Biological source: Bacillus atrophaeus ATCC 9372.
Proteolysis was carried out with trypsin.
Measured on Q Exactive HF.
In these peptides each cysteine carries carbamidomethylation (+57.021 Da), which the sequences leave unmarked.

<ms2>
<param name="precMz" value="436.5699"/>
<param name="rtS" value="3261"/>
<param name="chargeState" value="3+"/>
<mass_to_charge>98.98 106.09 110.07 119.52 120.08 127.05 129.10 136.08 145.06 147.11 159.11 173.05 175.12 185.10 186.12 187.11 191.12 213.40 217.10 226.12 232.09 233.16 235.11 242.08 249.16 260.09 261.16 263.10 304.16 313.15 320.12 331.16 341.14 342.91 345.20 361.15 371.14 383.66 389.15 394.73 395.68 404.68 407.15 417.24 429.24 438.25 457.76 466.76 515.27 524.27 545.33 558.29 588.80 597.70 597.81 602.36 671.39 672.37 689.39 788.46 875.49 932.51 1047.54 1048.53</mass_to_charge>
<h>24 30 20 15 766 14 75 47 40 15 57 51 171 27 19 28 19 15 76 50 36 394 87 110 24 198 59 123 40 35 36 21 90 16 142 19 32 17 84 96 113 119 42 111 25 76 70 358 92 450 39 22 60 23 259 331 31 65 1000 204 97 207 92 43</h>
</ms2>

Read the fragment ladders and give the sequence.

Precursor neutral mass is 1306.688 Da (m/z 436.5699, charge state 3+).

y series, C-terminal end first, starting from the mass of water plus a proton (19.018):
y1 175.12: +156.10 = R
y2 304.16: +129.04 = E
y3 417.24: +113.08 = L/I
y4 545.33: +128.09 = K
y5 602.36: +57.03 = G
y6 689.39: +87.03 = S
y7 788.46: +99.07 = V
y8 875.49: +87.03 = S
y9 932.51: +57.02 = G
y10 1047.54: +115.03 = D
Delta mass, final y ion to intact peptide (MH+): 260.16 = perhaps F + L/I (order unknown)

Result: <260.16>DGSVSGKLER, incomplete where a mass is shown. Read L as L or I.

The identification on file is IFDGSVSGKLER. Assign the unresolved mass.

Gap 260.16 -> IF (260.152)
Calculated mass 1306.688 Da; observed 1306.688 Da.

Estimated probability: 99%
Peak annotations:
mz,ion
689.39,y6
120.08,Imm-F
524.27,y10^2+
233.16,a2
466.76,y9^2+
602.36,y5
597.81,y11^2+
932.51,y9
788.46,y7
260.09,int DGS
175.12,y1
345.20,y6^2+
263.10,int FD
417.24,y3
242.08,int DGS-18
875.49,y8
394.73,y7^2+
1047.54,y10
515.27,y10-18^2+
235.11,int FD-28
438.25,y8^2+
457.76,y9-18^2+
672.37,y6-17
588.80,y11-18^2+
261.16,b2
159.11,int SV-28
173.05,int DG
407.15,int FDGS
145.06,int GS
304.16,y2
545.33,y4
320.12,int FDG
671.39,y6-18
187.11,int SV
429.24,y8-18^2+
331.16,int GSVS
186.12,int GK
127.05,int GS-18